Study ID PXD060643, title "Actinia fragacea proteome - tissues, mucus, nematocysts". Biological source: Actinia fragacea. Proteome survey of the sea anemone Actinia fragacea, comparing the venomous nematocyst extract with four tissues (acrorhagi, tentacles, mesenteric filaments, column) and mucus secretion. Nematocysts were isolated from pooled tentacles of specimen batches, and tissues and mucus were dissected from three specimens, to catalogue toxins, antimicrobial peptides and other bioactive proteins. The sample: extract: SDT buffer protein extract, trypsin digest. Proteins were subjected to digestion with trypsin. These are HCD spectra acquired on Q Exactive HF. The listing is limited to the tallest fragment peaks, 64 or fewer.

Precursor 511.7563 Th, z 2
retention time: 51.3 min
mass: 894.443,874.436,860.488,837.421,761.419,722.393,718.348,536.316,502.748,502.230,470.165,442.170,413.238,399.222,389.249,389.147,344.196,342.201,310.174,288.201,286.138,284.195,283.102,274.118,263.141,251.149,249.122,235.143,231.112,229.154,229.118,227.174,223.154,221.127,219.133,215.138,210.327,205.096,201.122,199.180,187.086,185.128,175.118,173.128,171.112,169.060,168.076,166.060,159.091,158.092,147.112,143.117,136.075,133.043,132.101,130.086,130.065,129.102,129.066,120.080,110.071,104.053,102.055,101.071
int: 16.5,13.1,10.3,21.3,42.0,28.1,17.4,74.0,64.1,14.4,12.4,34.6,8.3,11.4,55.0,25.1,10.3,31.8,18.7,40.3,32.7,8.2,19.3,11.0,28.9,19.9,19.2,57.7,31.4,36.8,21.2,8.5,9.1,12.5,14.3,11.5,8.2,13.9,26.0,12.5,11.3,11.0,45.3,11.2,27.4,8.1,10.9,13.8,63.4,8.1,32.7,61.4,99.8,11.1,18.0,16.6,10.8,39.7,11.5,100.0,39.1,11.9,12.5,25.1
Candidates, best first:
- QGDWFTLR - 99%
Modified residues: none
Formula: C47H67N13O13
Calculated monoisotopic mass: 1021.4981 Da
Precursor mass error: -0.1 ppm
Matched intensity: 36%
Cleavages seen: 7 of 7
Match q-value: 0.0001
Neutral mass: 1021.498 Da
Termini: one end was not made by the enzyme
Matched peaks:
101.071 a1
120.080 imm. F
158.092 a2
159.091 imm. W
168.076 b2-H2O
169.060 b2-NH3
175.118 y1
283.102 b3-H2O
288.201 y2
389.249 y3
470.165 b4-NH3
502.748 prec-H2O²⁺
536.316 y4
722.393 y5
837.421 y6
894.443 y7